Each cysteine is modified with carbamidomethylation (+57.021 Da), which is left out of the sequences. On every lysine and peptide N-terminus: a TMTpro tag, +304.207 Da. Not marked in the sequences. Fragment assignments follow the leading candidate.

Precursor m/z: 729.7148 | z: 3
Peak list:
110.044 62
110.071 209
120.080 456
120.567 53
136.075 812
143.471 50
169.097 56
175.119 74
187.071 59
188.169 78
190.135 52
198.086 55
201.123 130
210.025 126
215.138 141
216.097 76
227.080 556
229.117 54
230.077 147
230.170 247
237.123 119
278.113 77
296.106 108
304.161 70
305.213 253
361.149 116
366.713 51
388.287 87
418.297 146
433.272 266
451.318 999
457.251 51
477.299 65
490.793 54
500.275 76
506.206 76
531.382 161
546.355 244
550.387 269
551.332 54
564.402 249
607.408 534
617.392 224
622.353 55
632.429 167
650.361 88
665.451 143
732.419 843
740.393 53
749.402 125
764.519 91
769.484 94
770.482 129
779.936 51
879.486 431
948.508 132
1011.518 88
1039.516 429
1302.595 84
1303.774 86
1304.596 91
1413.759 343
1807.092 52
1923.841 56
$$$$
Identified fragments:
m/z 451.318: y1
m/z 550.387: y2
m/z 607.408: y3
m/z 433.272: b1
m/z 546.355: b2
m/z 617.392: b3
m/z 732.419: b4
m/z 879.486: b5
m/z 1039.516: b6
m/z 1011.518: a6
m/z 187.071: internal AD
m/z 198.086: internal NT-H2O
m/z 216.097: internal NT
m/z 278.113: internal YN
m/z 120.080: immonium F
m/z 136.075: immonium Y
m/z 305.213: intact tag
First choice: QIADFCYNTYGVK
Probability: 99%
Modifications: only the fixed ones
Formula: C87[13C]14H153N19[15N]4O28S
Monoisotopic mass: 2186.1327 Da
Matched intensity: 53%
Precursor neutral mass: 2186.123 Da
Order not fixed by the main ion series: Y7-Y10

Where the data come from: Protease for the digest: trypsin. Source instrument: Orbitrap Exploris 480. The peak lists were processed by MaxQuant, which moves fragments of known charge to their 1+ m/z.